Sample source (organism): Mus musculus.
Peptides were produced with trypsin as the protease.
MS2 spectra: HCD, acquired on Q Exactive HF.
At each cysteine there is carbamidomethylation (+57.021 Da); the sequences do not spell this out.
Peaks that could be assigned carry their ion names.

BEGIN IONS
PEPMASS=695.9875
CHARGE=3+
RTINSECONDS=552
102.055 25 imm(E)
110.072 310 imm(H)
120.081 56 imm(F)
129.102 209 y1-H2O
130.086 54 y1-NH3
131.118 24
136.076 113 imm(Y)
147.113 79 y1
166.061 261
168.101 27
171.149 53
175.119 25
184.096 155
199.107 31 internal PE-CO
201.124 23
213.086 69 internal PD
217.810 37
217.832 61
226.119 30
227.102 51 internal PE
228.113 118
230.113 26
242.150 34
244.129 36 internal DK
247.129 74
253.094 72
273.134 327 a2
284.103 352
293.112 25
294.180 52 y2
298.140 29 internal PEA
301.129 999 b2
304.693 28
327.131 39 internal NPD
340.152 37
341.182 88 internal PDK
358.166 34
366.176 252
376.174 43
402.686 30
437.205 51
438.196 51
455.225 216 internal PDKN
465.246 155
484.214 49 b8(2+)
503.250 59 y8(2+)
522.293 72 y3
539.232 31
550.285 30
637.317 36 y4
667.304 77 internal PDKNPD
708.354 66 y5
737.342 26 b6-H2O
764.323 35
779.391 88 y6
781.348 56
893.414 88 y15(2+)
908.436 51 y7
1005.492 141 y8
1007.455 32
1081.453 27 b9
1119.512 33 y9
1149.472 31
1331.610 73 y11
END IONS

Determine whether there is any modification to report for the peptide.
Modified: yes (succinylation on K15).

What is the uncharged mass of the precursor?
It comes to 2084.941 Da, via (m/z − 1.00728) × 3.

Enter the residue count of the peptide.
It has 17 residues.

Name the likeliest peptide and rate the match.
YHPDKNPDNPEAADK[Succinyl]FK
Confidence: firm

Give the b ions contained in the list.
b2, b8 and b9.

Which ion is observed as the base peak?
mz=301.129; ion=b2; description=the first 2 residues (YH), charge 1+

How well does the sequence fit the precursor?
The deviation from the calculated m/z of 695.9886 is -1.6 ppm.

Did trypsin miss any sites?
The number of missed sites is 1: after K5.